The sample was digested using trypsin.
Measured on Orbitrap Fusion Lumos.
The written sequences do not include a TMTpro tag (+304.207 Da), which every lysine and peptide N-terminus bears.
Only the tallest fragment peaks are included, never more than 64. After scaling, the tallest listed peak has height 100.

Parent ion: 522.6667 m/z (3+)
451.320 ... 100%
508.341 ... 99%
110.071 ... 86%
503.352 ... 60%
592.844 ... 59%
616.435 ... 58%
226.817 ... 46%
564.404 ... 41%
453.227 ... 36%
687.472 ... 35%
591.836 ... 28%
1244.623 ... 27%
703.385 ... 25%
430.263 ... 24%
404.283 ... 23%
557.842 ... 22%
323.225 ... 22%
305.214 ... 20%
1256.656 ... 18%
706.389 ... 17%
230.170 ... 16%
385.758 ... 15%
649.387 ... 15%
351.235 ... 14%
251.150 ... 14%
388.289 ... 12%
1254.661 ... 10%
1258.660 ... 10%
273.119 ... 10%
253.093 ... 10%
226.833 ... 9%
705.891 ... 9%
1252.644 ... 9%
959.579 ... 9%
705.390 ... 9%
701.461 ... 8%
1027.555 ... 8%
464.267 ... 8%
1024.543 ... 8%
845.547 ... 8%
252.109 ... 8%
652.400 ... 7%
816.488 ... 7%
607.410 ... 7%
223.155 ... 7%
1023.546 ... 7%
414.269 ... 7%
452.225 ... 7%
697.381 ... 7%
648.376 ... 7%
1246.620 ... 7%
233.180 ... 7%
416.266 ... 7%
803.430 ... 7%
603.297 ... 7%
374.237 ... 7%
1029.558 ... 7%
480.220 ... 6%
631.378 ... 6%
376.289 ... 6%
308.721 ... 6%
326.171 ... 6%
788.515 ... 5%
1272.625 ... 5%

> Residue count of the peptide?
It has 10 residues.

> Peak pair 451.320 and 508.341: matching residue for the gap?
A gap of 57.021 fits glycine (G), residue mass 57.021.

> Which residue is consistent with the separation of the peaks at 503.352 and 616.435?
A gap of 113.083 fits leucine or isoleucine (L/I), residue mass 113.084.

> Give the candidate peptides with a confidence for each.
1) VVLATGNVGK, 99%

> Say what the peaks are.
451.320 (y1) | 508.341 (y2) | 607.410 (y3) | 404.283 (b1) | 503.352 (b2) | 616.435 (b3) | 687.472 (b4) | 788.515 (b5) | 845.547 (b6) | 959.579 (b7) | 376.289 (a1) | 273.119 (internal TGN) | 305.214 (whole tag)